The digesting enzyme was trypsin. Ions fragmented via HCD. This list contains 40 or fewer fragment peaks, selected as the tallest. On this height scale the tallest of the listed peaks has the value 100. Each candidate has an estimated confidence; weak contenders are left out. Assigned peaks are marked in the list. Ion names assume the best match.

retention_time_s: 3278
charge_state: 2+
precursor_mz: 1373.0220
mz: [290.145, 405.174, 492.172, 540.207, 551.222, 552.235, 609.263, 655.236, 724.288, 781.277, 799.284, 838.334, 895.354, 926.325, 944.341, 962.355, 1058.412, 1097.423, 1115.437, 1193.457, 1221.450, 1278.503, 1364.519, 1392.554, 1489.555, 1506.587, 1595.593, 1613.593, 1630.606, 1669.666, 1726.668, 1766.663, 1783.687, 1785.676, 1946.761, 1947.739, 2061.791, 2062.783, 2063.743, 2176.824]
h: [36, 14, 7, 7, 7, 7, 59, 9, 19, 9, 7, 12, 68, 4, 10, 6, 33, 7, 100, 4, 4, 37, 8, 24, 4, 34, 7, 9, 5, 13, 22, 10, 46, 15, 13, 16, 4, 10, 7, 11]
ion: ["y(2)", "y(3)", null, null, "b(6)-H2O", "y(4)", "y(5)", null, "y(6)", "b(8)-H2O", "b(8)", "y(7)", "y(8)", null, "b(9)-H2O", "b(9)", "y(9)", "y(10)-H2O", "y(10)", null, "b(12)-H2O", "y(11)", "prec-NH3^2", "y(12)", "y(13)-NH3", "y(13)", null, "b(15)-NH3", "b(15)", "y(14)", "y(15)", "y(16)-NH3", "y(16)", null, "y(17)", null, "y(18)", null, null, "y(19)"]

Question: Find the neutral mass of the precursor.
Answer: The value is 2744.029 Da, the product of (m/z − 1.00728) and 2.

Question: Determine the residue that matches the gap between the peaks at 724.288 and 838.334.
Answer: Subtraction gives 114.046, which matches the residue mass of asparagine (N) (114.043).

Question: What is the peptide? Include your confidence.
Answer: GSYGGFDDYGGYNNYGYGNDGFDDR, probability 99%

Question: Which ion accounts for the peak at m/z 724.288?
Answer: m/z 724.288, ion y(6), the last 6 residues (DGFDDR), charge 1+.

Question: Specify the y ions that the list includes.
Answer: y2, y3, y4, y5, y6, y7, y8, y9, y10, y11, y12, y13, y14, y15, y16, y17, y18 and y19.

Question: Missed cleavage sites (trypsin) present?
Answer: None.